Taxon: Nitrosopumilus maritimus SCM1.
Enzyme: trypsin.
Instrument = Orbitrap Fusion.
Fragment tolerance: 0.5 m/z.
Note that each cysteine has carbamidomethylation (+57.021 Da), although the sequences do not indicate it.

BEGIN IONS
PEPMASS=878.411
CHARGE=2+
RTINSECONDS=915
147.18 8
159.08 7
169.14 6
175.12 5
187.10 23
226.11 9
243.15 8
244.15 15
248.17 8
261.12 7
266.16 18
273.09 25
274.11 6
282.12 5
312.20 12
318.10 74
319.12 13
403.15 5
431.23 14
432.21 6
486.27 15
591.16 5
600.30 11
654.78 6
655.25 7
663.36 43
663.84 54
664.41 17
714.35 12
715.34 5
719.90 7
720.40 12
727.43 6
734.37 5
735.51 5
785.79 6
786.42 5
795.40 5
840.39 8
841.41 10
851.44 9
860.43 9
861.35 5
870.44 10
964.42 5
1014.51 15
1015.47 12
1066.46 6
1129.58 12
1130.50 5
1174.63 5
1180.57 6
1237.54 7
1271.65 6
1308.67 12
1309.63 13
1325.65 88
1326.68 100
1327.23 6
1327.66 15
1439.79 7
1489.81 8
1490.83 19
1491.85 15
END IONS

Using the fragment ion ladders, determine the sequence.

With m/z 878.411 and charge 2+, the precursor has a neutral mass of 1754.807 Da.

With water plus a proton (19.018) as the starting point, the y ladder from the C-terminus reads:
y1 147.18: +128.16 = K/Q
y2 261.12: +113.94 = N
y4 486.27: +225.15 = possibly K/Q + P
y5 600.30: +114.03 = N
y6 714.35: +114.05 = N
y7 851.44: +137.09 = H
y8 1014.51: +163.07 = Y
y9 1129.58: +115.07 = D
y11 1325.65: +196.07 = possibly P + V
Whole peptide (MH+) minus the last y ion: 430.16 = an unread stretch

b series (read from the N-terminus; start 1.007, a proton):
b ion 187.10: +186.09 = possibly W, or A + D, or E + G, or S + V
b ion 318.10: +131.00 = M
b ion 431.23: +113.13 = L/I

Putting the steps together: [186.09]ML[196.07]DYHNN[225.15]N(K/Q). This is not a full sequence. L stands for leucine or isoleucine, which have the same mass.

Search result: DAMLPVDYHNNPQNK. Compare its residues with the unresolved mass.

- DA: calculated 186.064, observed 186.09
- PV: calculated 196.121, observed 196.07
- PQ: calculated 225.111, observed 225.15
Peptide mass: 1754.805 Da (calculated).

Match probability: 99%
Ions assigned: 147.18: y1; 159.08: a2; 169.14: b2-H2O; 187.10: b2; 243.15: y2-H2O; 244.15: y2-NH3; 261.12: y2; 318.10: b3; 403.15: a4; 431.23: b4; 432.21: b4 13C; 486.27: y4; 600.30: y5; 663.36: y11++; 714.35: y6; 715.34: y6 13C; 719.90: y12++; 851.44: y7; 1014.51: y8; 1015.47: y8 13C; 1129.58: y9; 1130.50: y9 13C; 1308.67: y11-NH3; 1325.65: y11